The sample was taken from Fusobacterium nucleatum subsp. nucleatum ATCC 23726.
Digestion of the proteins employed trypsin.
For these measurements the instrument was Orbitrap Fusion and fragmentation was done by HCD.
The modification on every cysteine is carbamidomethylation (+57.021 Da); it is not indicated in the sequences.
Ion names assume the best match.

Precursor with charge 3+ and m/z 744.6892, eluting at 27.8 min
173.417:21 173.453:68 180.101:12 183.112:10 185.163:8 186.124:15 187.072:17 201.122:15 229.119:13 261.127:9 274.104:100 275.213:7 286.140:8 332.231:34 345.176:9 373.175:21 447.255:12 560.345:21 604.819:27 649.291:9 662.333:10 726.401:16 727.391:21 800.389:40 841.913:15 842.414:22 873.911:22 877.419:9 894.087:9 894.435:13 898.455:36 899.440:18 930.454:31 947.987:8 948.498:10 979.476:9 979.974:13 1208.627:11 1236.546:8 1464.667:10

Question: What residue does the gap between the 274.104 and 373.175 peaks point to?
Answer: It works out to 99.071, which fits valine (V) (residue mass 99.068).

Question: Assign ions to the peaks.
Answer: 275.21: y2 +KK | 332.23: y3 +G | 447.26: y4 +D | 560.35: y5 +L | 1208.63: y10 | 604.82: y10²⁺ | 662.33: y11²⁺ +N[Deamidated] | 800.39: y13²⁺ +FE | 873.91: y14²⁺ +M[Oxidation] | 930.45: y15²⁺ +L | 979.97: y16²⁺ +V | 274.10: b3 +SGE | 373.18: b4 +V | 841.91: y14-CH4SO²⁺ | 898.46: y15-CH4SO²⁺ | 947.99: y16-CH4SO²⁺ | 345.18: a4 | 186.12: internal GK | 187.07: internal GE | 201.12: internal EV-CO | 229.12: internal EV | 261.13: internal LM[Oxidation] | 286.14: internal GEV | 842.41: y14-CH4SO²⁺ isotope | 948.50: y16-CH4SO²⁺ isotope

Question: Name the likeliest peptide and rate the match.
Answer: SGEVLM[Oxidation]FEN[Deamidated]TRFEDLDGKK, 99%

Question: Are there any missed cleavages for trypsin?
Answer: 2, C-terminal to R11 and K18.